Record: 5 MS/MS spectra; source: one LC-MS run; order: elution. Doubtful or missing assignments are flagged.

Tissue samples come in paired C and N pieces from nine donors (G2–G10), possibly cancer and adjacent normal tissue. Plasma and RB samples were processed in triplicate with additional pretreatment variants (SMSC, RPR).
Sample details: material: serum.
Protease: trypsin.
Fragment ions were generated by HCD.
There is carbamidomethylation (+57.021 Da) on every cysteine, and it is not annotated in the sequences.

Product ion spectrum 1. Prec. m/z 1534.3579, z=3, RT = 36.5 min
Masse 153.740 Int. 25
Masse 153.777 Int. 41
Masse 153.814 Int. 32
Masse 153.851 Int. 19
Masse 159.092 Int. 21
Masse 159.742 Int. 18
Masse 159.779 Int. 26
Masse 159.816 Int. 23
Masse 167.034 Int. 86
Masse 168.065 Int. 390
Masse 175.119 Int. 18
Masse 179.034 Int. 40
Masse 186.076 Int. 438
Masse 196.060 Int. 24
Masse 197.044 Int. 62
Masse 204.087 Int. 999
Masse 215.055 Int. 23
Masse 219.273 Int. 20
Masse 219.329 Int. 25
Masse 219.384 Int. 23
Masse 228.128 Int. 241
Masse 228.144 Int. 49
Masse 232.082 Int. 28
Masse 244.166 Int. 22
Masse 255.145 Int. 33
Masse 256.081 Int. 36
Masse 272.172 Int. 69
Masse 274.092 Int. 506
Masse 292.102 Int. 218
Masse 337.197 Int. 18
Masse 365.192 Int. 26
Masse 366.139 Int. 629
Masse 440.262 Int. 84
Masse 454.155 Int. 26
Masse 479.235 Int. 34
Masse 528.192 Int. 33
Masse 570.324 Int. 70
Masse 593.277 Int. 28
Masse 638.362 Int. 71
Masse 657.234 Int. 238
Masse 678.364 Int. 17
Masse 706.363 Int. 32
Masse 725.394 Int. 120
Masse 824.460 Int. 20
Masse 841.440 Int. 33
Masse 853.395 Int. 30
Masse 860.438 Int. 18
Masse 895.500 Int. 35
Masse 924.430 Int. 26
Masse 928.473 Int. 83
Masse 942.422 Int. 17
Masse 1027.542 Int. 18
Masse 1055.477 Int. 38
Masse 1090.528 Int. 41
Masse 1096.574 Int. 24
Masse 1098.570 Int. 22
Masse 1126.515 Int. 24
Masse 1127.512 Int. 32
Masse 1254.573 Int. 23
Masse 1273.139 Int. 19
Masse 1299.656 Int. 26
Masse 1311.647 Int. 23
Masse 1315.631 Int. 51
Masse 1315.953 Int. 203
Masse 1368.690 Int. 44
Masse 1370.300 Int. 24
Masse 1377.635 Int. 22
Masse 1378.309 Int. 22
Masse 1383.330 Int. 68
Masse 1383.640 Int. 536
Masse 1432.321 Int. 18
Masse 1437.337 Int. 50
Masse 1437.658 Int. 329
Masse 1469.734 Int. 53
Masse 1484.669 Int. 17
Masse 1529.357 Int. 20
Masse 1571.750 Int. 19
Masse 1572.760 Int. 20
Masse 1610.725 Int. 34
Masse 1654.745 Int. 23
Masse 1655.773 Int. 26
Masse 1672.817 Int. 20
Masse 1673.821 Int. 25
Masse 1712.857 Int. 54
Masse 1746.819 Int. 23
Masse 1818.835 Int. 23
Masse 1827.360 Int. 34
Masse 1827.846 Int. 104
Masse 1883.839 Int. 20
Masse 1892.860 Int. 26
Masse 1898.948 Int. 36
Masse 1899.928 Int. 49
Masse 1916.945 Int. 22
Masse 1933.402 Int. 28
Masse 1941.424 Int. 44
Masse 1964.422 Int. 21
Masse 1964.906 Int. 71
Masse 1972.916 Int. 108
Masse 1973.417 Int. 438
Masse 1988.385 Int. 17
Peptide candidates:
1. GVAHNNLM(ox)AMAQETGDNLYWGSVTGSQSNAVSPTPAPR and O-linked sugar of composition HexNAc1Hex1NeuAc1 (+656.228 Da), position not fixed by the fragments (90%)
Measured neutral mass: 4600.052 Da
What each peak is: {"W immonium": 159.092, "ox HexNAc-2H2O": 168.065, "y1": 175.119, "ox HexNAc-H2O": 186.076, "ox HexNAc": 204.087, "y2-NH3": 255.145, "y2": 272.172, "ox NeuAc-H2O": 274.092, "ox NeuAc": 292.102, "a4": 337.197, "b4": 365.192, "ox HexHexNAc": 366.139, "y4": 440.262, "b5": 479.235, "b6": 593.277, "y6": 638.362, "ox HexHexNAcNeuAc": 657.234, "a7": 678.364, "b7": 706.363, "y7": 725.394, "y8": 824.460, "b8": 853.395, "b9-CH4SO": 860.438, "y9": 895.500, "b9": 924.430, "b18++": 942.422, "b10": 1055.477, "y11": 1096.574, "b11": 1126.515, "b11 isotope": 1127.512, "b12": 1254.573, "y14": 1368.690, "y15": 1469.734, "b14": 1484.669, "b31++": 1610.725, "y18": 1712.857, "b18": 1883.839, "y19": 1898.948, "Y0++": 1972.916, "Y0++ isotope": 1973.417}

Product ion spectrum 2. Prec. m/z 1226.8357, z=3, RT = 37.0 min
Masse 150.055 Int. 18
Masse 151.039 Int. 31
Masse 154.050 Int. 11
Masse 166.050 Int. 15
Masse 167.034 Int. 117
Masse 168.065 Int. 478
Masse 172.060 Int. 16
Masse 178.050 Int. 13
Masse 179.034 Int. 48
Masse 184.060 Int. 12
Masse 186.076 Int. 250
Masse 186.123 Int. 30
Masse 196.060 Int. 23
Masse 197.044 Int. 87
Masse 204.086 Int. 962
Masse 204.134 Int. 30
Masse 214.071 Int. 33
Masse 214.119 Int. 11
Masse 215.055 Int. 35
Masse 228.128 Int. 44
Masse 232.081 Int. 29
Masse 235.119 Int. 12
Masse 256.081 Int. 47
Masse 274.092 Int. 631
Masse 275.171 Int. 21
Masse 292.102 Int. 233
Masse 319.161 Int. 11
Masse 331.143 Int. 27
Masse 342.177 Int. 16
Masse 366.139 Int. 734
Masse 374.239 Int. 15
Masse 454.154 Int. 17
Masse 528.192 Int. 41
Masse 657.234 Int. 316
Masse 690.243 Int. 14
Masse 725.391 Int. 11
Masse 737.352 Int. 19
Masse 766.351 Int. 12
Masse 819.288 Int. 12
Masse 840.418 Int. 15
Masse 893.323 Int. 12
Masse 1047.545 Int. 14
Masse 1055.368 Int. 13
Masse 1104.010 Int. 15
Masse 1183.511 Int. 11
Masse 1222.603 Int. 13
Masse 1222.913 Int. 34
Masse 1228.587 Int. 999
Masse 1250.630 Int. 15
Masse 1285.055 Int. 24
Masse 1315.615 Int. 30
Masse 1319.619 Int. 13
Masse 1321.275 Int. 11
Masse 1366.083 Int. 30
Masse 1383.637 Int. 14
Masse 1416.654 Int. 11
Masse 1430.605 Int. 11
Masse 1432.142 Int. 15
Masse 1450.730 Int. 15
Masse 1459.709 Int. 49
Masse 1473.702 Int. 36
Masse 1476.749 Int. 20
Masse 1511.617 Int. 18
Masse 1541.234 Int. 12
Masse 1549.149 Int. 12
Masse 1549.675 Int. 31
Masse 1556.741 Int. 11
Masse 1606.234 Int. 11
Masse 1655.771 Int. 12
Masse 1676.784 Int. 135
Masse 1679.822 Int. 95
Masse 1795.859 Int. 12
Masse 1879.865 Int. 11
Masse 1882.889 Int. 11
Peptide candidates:
1. GAFISN(HexNAc4Hex5NeuAc2)FSMTVDGK (90%)
Chemical formula: C149H236N22O82S; Bond coverage: 3 of 13; Measured neutral mass: 3677.485 Da
What each peak is: {"ox HexNAc-2H2O": 168.065, "ox HexNAc-H2O": 186.076, "y2-H2O": 186.123, "ox HexNAc": 204.086, "y2": 204.134, "ox NeuAc-H2O": 274.092, "ox NeuAc": 292.102, "y3": 319.161, "ox HexHexNAc": 366.139, "ox Hex2HexNAc": 528.192, "ox HexHexNAcNeuAc": 657.234, "b7": 737.352, "Y5++": 1183.511, "Y0": 1473.702, "Y1": 1676.784, "Y2": 1879.865}

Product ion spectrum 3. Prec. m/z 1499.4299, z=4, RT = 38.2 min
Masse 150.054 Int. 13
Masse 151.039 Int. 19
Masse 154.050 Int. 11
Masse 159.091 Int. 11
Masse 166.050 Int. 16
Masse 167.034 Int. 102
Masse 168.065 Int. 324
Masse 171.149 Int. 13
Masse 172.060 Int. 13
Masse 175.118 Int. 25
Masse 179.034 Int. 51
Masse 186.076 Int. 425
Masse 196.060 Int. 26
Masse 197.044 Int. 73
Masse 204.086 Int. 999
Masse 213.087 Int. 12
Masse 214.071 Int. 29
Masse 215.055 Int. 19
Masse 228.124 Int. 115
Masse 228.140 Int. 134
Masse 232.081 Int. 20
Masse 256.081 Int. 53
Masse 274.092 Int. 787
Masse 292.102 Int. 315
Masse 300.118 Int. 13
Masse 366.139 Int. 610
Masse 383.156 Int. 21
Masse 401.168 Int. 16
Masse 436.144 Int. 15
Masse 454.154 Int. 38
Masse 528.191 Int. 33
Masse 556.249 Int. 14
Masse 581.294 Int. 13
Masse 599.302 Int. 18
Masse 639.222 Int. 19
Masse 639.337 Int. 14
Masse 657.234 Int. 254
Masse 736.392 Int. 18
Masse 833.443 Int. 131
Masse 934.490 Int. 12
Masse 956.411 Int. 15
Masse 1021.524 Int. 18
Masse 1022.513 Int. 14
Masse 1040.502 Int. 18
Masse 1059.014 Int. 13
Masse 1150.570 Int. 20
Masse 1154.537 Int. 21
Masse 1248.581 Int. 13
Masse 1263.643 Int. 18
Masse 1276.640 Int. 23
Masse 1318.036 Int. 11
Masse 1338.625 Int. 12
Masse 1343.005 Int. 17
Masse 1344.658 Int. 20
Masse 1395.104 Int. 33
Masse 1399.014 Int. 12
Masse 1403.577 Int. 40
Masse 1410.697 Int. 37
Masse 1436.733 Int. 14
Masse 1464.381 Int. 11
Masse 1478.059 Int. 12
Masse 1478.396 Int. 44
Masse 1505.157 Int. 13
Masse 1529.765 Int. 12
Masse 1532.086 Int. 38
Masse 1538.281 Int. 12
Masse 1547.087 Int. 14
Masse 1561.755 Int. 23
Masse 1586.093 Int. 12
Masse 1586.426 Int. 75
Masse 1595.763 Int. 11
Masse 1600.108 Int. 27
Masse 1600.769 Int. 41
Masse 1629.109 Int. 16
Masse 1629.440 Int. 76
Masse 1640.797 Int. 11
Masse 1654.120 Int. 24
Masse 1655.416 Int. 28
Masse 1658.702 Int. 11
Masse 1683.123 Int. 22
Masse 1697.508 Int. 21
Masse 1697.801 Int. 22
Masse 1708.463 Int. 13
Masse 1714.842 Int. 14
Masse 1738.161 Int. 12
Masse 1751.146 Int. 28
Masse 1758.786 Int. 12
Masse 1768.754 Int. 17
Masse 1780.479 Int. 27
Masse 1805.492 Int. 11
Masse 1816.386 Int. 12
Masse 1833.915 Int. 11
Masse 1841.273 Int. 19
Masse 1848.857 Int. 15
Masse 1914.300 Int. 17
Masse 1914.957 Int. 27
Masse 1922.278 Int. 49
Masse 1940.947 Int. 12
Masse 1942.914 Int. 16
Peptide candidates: unassigned
Measured neutral mass: 5993.690 Da

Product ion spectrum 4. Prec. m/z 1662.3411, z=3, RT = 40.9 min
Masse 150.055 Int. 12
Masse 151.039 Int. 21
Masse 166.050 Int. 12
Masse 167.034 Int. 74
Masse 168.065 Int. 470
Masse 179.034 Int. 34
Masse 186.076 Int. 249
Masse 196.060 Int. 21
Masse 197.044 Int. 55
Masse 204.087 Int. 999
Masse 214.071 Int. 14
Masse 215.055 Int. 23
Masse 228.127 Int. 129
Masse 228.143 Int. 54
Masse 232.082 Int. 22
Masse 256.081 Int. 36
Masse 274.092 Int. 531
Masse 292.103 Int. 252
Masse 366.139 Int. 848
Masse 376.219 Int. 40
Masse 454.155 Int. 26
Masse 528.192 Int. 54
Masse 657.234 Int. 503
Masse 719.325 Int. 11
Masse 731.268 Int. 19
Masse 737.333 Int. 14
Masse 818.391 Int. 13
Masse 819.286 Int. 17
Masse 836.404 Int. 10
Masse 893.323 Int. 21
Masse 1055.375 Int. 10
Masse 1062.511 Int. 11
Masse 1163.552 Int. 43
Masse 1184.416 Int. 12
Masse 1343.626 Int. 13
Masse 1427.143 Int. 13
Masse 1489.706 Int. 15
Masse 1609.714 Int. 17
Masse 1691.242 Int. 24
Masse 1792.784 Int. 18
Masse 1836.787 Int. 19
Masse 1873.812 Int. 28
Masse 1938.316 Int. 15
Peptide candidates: no peptide assigned
Measured neutral mass: 4984.001 Da

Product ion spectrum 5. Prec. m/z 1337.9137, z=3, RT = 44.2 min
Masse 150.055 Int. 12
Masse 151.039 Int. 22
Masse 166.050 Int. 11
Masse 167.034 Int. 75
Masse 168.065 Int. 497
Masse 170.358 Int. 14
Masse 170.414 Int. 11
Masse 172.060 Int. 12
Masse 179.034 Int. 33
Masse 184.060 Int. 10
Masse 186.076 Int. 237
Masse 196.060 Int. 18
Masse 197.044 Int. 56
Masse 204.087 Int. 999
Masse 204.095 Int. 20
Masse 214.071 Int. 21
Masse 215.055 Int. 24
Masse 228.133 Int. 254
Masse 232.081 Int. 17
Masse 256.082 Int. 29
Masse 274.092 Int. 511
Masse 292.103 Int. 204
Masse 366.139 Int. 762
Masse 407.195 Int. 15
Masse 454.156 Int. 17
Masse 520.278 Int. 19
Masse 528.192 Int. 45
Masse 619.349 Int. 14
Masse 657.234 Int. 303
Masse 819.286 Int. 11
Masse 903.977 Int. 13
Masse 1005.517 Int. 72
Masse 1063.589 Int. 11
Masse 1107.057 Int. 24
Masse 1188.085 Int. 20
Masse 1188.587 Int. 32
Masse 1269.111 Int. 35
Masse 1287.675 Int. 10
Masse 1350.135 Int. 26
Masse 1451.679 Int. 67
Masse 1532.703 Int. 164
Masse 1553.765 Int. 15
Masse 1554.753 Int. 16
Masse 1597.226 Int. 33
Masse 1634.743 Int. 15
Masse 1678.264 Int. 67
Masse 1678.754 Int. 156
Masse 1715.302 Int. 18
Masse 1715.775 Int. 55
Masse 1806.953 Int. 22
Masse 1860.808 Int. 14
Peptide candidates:
1. LPYQGN(HexNAc4Hex5NeuAc2)ATMLVVLMEK (90%)
Chemical formula: C165H271N25O84S2; Bond coverage: 4 of 15; Measured neutral mass: 4010.719 Da
What each peak is: {"ox HexNAc-2H2O": 168.065, "ox HexNAc-H2O": 186.076, "ox HexNAc": 204.087, "ox NeuAc-H2O": 274.092, "ox NeuAc": 292.103, "ox HexHexNAc": 366.139, "y3": 407.195, "y4": 520.278, "ox Hex2HexNAc": 528.192, "y5": 619.349, "ox HexHexNAcNeuAc": 657.234, "Y0++": 903.977, "Y1++": 1005.517, "y9": 1063.589, "Y2++": 1107.057, "Y3++": 1188.085, "Y3++ isotope": 1188.587, "Y4++": 1269.111, "b12": 1287.675, "Y5++": 1350.135, "Y0": 1806.953}